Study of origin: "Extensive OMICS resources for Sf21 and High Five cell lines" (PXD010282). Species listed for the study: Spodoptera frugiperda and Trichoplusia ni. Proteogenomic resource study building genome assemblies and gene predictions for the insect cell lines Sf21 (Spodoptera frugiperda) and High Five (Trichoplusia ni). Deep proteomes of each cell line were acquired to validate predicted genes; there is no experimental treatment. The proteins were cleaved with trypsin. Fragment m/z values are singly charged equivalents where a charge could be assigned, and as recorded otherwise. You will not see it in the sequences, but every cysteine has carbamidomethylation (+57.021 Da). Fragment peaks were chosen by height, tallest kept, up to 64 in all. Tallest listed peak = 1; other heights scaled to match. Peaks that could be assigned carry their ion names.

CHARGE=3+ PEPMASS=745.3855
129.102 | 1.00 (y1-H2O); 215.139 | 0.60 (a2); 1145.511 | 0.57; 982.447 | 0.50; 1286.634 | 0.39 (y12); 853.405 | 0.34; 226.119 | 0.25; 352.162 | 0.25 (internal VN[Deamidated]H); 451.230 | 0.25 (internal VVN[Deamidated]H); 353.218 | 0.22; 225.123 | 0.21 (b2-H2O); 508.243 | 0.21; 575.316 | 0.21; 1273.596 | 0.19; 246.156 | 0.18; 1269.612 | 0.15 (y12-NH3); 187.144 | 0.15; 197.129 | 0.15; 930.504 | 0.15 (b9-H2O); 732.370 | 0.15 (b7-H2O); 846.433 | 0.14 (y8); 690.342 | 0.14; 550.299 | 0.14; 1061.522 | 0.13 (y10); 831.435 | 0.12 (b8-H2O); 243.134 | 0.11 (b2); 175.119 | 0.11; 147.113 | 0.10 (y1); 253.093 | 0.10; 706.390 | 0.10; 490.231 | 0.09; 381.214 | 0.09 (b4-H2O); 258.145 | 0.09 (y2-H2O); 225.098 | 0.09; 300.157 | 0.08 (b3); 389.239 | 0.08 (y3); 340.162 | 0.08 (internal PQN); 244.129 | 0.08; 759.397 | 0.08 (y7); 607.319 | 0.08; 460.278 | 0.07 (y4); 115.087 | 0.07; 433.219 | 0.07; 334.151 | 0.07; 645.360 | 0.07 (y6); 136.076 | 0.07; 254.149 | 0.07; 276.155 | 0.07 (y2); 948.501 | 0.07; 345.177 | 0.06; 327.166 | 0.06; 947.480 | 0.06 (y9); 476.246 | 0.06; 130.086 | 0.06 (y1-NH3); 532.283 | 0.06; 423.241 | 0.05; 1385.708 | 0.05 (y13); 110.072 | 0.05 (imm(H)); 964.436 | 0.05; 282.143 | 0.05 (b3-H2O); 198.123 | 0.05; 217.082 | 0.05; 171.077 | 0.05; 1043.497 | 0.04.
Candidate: ELGVVN[Deamidated]HVVPQNTSNNAALEK [95%]
Molecular formula: C95H156N28O34; Theoretical neutral mass: 2233.1339 Da; Precursor error: +0.4 ppm; Matched intensity: 49%; Bonds covered: 13 of 20; Organism: Spodoptera frugiperda; Observed mass: 2233.135 Da